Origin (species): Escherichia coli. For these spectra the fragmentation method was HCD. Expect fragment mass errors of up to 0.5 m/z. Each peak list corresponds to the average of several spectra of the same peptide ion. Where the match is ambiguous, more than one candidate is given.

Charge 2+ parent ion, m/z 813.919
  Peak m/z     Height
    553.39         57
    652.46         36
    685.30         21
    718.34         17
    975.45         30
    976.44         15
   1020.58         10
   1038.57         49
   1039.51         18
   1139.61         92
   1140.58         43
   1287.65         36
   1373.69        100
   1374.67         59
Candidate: PGVSFTEQEVADL[Label:13C(6)]TK
Match confidence: 90%
Formula: C65[13C]6H113N17O26
Explained intensity: 90%
Order not fixed by the main ion series: P1-V3, S4-F5, Q8-E9, A11-K15
Assigned peaks:
  553.39 y5
  652.46 y6
  718.34 b7
  975.45 b9
  976.44 b9 isotope
  1020.58 y9-H2O
  1038.57 y9
  1039.51 y9 isotope
  1139.61 y10
  1140.58 y10 isotope
  1373.69 y12
  1374.67 y12 isotope